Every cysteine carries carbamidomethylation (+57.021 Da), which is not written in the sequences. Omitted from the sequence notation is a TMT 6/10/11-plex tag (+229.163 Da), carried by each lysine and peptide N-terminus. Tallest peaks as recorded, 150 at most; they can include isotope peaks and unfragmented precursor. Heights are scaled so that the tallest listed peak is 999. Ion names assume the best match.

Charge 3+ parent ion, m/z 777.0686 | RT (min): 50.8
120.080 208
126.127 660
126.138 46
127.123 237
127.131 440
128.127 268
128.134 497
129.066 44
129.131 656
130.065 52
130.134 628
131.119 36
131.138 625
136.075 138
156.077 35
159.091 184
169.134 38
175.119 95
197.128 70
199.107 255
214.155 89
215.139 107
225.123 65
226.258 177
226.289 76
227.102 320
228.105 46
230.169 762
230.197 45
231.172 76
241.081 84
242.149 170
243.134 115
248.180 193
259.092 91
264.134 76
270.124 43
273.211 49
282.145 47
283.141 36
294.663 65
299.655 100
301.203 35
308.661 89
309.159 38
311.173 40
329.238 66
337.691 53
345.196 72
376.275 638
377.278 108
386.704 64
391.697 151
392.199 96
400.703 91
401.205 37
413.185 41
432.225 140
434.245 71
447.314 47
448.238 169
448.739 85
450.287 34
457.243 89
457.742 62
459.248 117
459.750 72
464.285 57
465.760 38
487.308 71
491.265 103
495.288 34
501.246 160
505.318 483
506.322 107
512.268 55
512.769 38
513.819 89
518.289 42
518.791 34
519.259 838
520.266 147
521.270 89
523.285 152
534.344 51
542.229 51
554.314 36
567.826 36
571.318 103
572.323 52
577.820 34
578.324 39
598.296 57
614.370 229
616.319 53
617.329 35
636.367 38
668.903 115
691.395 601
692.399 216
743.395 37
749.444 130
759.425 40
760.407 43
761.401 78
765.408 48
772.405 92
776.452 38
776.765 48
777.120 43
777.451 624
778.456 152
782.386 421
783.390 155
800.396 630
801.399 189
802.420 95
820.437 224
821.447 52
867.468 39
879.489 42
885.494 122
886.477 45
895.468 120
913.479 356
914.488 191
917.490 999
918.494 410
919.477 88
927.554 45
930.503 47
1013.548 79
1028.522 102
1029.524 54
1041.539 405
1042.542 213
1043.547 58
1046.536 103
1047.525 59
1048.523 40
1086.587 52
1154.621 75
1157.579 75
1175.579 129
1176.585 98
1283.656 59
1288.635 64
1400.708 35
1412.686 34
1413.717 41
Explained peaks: 376.275 is y1, 505.318 is y2, 691.395 is y3, 820.437 is y4, 917.490 is y5, 459.248 is y5^2+, 1046.536 is y6, 1175.579 is y7, 765.408 is y10^2+, 345.196 is b1, 432.225 is b2, 519.259 is b3, 800.396 is b6, 913.479 is b7, 1041.539 is b8, 1154.621 is b9, 1283.656 is b10, 487.308 is y2-H2O, 337.691 is y3-NH3^2+, 802.420 is y4-H2O, 1028.522 is y6-H2O, 501.246 is b3-H2O, 598.296 is b4-H2O, 782.386 is b6-H2O, 895.468 is b7-H2O, 491.265 is a3, 772.405 is a6, 1013.548 is a8, 199.107 is internal-EP-CO, 214.155 is internal-LQ-CO, 215.139 is internal-IE-CO, 225.123 is internal-IE-H2O, 227.102 is internal-EP, 241.081 is internal-EE-H2O, 242.149 is internal-LQ, 243.134 is internal-IE, 259.092 is internal-EE, 264.134 is internal-SPP-H2O, 282.145 is internal-SPP, 523.285 is internal-PPSLQ, 636.367 is internal-PPSLQI, 159.091 is imm. W, 230.169 is whole tag, 126.127 is reporter ion, 127.123 is reporter ion, 127.131 is reporter ion, 128.127 is reporter ion, 128.134 is reporter ion, 129.131 is reporter ion, 130.134 is reporter ion, 131.138 is reporter ion, 228.105 is internal-EP iso1, 231.172 is whole tag iso1, 377.278 is y1 iso1, 459.750 is y5^2+ iso1, 506.322 is y2 iso1, 520.266 is b3 iso1, 521.270 is b3 iso2, 692.399 is y3 iso1, 783.390 is b6-H2O iso1, 801.399 is b6 iso1, 821.447 is y4 iso1, 914.488 is b7 iso1, 918.494 is y5 iso1, 1029.524 is y6-H2O iso1, 1042.542 is b8 iso1, 1043.547 is b8 iso2, 1176.585 is y7 iso1
Shortlist:
1) DSSPPSLQIEEPEWEK, 0.99
PTMs: only the fixed ones | Share of listed intensity explained: 72% | Backbone bonds with an ion: 13 of 15 | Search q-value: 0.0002 | Taxon: Homo sapiens | Measured neutral mass: 2328.184 Da | Order not shown by the fragments: P4-S6

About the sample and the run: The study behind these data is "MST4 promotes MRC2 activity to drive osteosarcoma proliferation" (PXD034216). Sample species: Homo sapiens. Experimental condition: strain: SaOS-2; material: osteosarcoma cells; tmt mix: MST4 overexpression and empty vector control, three replicates each. The proteins were cleaved with trypsin. MS instrument: Orbitrap Fusion | fragmentation: HCD.